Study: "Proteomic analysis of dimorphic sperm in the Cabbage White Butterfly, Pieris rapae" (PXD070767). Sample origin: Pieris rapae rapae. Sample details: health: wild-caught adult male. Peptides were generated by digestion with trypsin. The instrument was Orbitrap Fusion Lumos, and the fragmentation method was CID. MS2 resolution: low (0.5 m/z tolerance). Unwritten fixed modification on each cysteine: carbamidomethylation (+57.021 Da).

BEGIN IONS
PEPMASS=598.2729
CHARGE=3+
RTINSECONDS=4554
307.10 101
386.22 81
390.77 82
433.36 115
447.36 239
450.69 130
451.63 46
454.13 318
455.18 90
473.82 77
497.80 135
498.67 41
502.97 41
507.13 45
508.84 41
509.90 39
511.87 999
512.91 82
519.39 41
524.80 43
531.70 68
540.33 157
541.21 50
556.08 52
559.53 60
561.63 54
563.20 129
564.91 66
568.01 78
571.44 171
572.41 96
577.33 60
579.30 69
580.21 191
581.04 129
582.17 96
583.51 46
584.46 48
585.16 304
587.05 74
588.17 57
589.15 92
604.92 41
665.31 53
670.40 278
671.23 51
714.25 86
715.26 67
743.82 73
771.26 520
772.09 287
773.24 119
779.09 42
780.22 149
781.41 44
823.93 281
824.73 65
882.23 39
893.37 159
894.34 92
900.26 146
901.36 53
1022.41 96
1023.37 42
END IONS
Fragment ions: {"307.10": "y2", "386.22": "y6(2+)", "390.77": "b7(2+)", "447.36": "b8(2+)", "450.69": "y7(2+)", "454.13": "y3", "455.18": "y3 M+1", "507.13": "y8(2+)", "511.87": "b9(2+)", "540.33": "b10(2+)", "564.91": "y9(2+)", "585.16": "y4", "604.92": "b11(2+)", "665.31": "b6", "670.40": "b12(2+)", "714.25": "y5", "743.82": "b13(2+)", "771.26": "y6", "772.09": "y6 M+1", "780.22": "b7", "781.41": "b7 M+1", "823.93": "b14(2+)", "882.23": "y7-18", "893.37": "b8", "894.34": "b8 M+1", "900.26": "y7", "901.36": "y7 M+1", "1022.41": "b9", "1023.37": "b9 M+1"}
Call: SPVHIMDIEGEMFCK
Estimated confidence: very high, 99%
Molecular formula: C77H121N19O24S3
Theoretical neutral mass: 1791.7994 Da
Backbone bonds with an ion: 9 of 14
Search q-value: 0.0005